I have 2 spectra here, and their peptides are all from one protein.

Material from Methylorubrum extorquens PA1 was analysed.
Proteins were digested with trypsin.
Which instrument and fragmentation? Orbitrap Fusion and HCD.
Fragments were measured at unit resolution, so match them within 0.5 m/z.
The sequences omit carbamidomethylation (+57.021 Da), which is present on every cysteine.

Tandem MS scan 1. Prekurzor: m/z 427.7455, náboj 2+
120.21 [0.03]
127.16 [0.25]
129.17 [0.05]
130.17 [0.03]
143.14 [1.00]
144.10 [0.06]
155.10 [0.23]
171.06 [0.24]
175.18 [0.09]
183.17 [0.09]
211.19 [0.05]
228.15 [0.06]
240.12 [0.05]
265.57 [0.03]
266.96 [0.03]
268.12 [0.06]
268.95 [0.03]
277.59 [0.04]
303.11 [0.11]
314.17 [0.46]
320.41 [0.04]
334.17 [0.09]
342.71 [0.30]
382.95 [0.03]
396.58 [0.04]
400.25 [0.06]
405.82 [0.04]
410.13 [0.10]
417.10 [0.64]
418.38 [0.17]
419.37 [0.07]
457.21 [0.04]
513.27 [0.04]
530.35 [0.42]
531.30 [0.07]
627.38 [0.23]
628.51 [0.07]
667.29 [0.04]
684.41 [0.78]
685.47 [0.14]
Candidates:
#1 GIGPINQR, 99%
Peak annotations: [(175.18, "y1"), (303.11, "y2"), (417.10, "y3"), (530.35, "y4"), (627.38, "y5"), (314.17, "y5^2"), (684.41, "y6"), (342.71, "y6^2"), (171.06, "b2"), (228.15, "b3"), (400.25, "y3-NH3"), (513.27, "y4-NH3"), (667.29, "y6-NH3"), (143.14, "a2"), (531.30, "y4 isotope"), (628.51, "y5 isotope"), (685.47, "y6 isotope")]

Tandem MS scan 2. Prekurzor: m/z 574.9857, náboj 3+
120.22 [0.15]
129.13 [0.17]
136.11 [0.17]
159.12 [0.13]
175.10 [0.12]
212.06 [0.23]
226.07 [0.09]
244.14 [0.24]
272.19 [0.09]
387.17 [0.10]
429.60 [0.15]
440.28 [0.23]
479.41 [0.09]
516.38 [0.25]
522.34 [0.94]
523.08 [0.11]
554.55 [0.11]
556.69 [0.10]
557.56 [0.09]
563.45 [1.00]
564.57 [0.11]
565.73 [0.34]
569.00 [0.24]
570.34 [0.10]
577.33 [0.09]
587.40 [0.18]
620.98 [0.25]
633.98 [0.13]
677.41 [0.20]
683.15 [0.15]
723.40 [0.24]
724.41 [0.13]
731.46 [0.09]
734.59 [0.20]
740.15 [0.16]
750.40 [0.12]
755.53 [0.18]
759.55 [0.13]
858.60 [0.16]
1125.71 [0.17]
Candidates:
#1 ASPNLDPAVVEDKVLR, 99%
Peak annotations: [(175.10, "y1"), (387.17, "y3"), (759.55, "y6"), (858.60, "y7"), (479.41, "y8^2"), (1125.71, "y10"), (563.45, "y10^2"), (620.98, "y11^2"), (734.59, "y13^2"), (522.34, "y14^3"), (159.12, "b2"), (554.55, "y10-H2O^2"), (570.34, "a6"), (677.41, "y12^2 or b7-H2O"), (569.00, "parent-H2O^3")]

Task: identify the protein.
NADH-quinone oxidoreductase, E subunit (Mchl_1210, B7KQ62).

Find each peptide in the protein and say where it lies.
ASPNLDPAVVEDKVLR (287-302), GIGPINQR (354-361).

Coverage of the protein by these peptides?
6% (24 of 412 residues).